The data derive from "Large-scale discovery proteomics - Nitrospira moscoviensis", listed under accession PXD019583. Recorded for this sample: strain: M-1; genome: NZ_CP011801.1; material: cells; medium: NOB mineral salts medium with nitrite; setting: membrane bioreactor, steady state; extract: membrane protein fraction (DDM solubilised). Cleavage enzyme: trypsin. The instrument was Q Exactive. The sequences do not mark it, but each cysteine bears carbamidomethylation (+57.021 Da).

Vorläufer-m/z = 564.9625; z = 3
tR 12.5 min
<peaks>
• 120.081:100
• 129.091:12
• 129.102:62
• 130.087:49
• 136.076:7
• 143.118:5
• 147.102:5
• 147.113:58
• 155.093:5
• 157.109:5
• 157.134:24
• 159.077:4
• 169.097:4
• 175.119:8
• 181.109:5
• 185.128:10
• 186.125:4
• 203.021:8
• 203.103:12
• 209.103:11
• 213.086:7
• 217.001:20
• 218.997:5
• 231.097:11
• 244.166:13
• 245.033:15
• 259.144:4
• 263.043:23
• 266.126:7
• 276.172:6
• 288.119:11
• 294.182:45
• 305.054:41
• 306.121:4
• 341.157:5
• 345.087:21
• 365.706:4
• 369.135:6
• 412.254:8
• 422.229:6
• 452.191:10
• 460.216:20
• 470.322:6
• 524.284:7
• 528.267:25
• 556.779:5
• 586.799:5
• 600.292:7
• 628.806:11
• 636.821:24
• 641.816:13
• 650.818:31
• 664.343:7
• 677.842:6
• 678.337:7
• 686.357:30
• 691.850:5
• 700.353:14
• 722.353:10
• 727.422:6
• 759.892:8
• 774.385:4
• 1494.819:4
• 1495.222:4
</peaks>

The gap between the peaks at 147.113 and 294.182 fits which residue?
A residue mass of 147.068, that of phenylalanine (F), matches the observed gap of 147.069.

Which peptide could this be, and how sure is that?
RSSEIRNPDGSTVFK (99%)

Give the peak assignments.
120.081 is Imm-F, 129.102 is y1-H2O, 130.087 is y1-NH3, 147.113 is y1, 213.086 is int. PD, 276.172 is y2-H2O, 294.182 is y2, 422.229 is b7^2+, 460.216 is b4, 528.267 is b9^2+, 556.779 is b10^2+, 600.292 is b11^2+, 641.816 is b12-H2O^2+, 650.818 is b12^2+, 700.353 is b13^2+